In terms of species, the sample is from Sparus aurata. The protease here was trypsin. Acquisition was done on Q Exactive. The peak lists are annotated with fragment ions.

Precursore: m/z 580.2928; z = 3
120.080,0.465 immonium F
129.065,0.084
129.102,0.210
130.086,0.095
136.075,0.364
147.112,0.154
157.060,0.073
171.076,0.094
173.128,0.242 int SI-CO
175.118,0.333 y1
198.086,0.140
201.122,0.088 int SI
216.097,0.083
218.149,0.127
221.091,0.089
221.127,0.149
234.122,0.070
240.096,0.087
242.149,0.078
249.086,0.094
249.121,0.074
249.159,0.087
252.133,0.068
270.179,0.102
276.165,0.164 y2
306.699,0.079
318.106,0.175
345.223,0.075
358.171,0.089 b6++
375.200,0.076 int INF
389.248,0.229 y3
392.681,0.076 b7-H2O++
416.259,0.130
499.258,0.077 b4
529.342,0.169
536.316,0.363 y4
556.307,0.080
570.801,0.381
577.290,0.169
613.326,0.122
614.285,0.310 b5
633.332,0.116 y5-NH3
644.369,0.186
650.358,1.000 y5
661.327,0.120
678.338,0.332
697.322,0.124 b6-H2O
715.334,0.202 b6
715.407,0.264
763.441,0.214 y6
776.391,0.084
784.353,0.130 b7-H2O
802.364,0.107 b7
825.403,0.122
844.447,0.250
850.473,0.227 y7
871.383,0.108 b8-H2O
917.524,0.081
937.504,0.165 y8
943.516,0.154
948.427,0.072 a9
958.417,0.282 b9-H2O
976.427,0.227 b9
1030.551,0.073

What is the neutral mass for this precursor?
Computed: 1737.857 Da. Method: (m/z − 1.00728) × 3.

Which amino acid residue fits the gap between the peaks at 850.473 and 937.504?
The distance between the peaks is 87.031, which fits the residue mass of serine (S), 87.032.

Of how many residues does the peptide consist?
The peptide is 15 residues long.

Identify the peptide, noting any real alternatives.
IRNDDTSSSINFLTR - 99%
Probably co-isolated: QSVEADIAGLR [z=2] - b2 216.097, y3 345.223, y4 416.259, y5 529.342, y6 644.369, y7 715.407, y8 844.447, y9 943.516, y10 1030.551